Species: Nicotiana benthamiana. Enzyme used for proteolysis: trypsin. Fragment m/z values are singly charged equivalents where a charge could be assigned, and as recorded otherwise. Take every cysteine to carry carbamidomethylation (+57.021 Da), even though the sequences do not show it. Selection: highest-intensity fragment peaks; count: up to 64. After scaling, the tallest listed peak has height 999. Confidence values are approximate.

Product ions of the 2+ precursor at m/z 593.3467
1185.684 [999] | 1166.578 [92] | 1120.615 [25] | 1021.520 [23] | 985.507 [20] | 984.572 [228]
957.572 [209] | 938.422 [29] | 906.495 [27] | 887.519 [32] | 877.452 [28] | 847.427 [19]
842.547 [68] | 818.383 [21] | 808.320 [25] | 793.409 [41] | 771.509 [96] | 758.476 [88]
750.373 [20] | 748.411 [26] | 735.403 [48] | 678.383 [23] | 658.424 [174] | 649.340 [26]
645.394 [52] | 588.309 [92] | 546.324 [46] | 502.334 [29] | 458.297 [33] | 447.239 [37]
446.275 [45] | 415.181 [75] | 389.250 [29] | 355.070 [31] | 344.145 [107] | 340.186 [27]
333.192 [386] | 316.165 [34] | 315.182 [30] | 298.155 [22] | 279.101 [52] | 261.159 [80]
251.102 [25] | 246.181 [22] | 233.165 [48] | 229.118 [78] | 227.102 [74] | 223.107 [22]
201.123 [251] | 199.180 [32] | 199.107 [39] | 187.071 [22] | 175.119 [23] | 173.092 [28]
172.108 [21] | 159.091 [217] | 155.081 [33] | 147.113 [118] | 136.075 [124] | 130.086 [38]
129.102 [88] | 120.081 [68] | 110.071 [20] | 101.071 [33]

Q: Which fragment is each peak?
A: p at 1185.684 | a2 at 201.123 | y9 at 957.572 | y6 at 658.424 | y1 at 147.113 | b3 at 344.145 | y7 at 771.509 | y1-H2O at 129.102 | b2 at 229.118 | b4 at 415.181 | y8 at 842.547 | y1-NH3 at 130.086 | y3 at 389.250 | y4 at 502.334

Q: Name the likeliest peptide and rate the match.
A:
1) DIDALGVLNKK	0.99

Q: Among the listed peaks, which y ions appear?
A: y1, y3, y4, y6, y7, y8 and y9.

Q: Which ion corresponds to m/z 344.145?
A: Ion b3 is the peak at m/z 344.145: the first 3 residues (DID), charge 1+.

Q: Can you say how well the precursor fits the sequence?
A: The theoretical value, m/z 593.3455, yields a relative error of +2.0 ppm.